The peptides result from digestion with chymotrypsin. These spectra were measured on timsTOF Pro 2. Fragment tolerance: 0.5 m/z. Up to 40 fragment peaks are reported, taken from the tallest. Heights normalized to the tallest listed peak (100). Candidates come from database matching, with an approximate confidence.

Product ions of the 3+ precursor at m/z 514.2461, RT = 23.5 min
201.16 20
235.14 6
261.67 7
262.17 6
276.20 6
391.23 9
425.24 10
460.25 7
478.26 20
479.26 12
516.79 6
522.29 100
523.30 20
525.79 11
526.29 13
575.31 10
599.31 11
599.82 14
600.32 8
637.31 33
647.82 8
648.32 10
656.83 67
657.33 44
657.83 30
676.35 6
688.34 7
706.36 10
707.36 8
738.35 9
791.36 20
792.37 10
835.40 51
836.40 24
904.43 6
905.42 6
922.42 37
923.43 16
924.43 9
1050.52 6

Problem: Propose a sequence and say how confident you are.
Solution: DLDFKSPTDPSRY
Posterior probability: 0.99
Competing matches: n/a

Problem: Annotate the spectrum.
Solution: a2 at 201.16; y4(2+) at 261.67; y3 at 425.24; y9-H2O(2+) at 516.79; y4 at 522.29; y4 iso1 at 523.30; y9(2+) at 525.79; y10(2+) at 599.31; y5 at 637.31; y11-H2O(2+) at 647.82; y11(2+) at 656.83; b6-H2O at 688.34; b6 at 706.36; y6 at 738.35; y7 at 835.40; y7 iso1 at 836.40; b8 at 904.43; y8 at 922.42; y8 iso1 at 923.43; y9 at 1050.52

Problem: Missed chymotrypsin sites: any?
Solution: 2, namely after L2 and F4.

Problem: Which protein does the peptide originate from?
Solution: Gamma-enolase (ENO2, P09104), residues 258 to 270.

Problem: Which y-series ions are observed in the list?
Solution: y3, y4, y5, y6, y7, y8, y9, y10 and y11.

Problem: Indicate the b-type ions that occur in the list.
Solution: b6 and b8.